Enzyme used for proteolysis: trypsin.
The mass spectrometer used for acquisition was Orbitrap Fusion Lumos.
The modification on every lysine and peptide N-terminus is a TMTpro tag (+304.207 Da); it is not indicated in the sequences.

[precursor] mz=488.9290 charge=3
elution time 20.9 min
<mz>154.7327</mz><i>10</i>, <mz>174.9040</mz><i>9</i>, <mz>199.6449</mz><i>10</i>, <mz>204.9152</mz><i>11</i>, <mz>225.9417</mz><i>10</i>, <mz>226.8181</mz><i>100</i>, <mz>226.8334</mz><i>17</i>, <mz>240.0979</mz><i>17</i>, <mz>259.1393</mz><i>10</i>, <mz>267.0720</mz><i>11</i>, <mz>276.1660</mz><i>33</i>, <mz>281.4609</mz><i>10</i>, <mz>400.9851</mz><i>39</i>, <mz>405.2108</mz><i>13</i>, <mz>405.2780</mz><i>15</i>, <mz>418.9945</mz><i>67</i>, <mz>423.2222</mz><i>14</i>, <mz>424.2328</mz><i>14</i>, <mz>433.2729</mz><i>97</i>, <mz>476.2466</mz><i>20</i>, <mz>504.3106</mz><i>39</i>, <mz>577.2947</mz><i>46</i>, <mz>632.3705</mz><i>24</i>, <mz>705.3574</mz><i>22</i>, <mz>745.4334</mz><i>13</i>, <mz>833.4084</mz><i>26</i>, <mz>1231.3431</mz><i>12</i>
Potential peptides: {"QAQQQTAETR": "near certain"}
Mods: only the fixed ones
Precursor mass error: -0.1 ppm
Explained intensity: 49%
Backbone bonds with an ion: 8 of 9
Fragment matches: y2 +TR (276.1660) | y3 +E (405.2108) | y4 +A (476.2466) | y5 +T (577.2947) | y6 +Q (705.3574) | y7 +Q (833.4084) | b1 +Q (433.2729) | b2 +A (504.3106) | b3 +Q (632.3705) | y2-NH3 (259.1393) | a1 (405.2780)